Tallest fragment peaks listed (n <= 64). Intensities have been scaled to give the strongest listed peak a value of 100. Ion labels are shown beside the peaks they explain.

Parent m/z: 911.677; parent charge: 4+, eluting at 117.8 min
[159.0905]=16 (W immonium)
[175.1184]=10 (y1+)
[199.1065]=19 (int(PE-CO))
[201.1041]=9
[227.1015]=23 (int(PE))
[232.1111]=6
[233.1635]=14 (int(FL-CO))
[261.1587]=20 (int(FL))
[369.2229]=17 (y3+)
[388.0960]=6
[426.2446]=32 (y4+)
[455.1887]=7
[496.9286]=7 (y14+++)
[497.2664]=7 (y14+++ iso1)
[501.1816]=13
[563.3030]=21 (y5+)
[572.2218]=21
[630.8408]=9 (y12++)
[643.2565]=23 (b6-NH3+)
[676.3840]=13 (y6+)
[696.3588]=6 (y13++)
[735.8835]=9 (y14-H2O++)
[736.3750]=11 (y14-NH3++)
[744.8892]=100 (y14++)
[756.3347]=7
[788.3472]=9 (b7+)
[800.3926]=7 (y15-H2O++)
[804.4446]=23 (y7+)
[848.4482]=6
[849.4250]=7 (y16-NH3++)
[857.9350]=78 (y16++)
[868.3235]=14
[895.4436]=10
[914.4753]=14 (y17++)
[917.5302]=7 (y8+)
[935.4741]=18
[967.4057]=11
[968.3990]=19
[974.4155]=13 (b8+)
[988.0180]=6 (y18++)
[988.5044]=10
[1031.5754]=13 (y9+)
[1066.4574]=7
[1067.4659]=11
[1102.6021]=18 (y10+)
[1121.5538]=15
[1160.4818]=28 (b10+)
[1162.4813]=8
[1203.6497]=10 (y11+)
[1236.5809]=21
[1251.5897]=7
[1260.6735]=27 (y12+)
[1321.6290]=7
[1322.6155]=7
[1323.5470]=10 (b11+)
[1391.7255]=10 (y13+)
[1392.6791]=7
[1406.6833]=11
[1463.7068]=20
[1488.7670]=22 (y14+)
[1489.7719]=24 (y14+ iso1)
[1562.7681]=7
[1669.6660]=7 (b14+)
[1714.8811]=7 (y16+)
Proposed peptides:
#1 KVDSDDQWGEYSC[Carbamidomethyl]VFLPEPMGTANIQLHGPPR, near certain
Modifications: carbamidomethylation on C13 | Chemical formula: C160H239N43O51S2 | Monoisotopic mass: 3642.6872 Da | Share of listed intensity explained: 71% | Cleavages seen: 20 of 31 | Source protein: Basigin (BSG, P35613) | Residues: 191-222 | Species: Homo sapiens | Cleavage: one end was not made by the enzyme

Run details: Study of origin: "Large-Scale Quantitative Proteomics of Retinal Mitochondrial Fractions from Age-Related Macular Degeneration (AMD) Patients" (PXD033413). The sample was sourced from Homo sapiens. The sample: material: retinal pigment epithelium, organelle-enriched fraction; clinical group: no AMD (Minnesota Grading System stage 1). The proteins underwent trypsin digestion. Instrument | Orbitrap Fusion Lumos.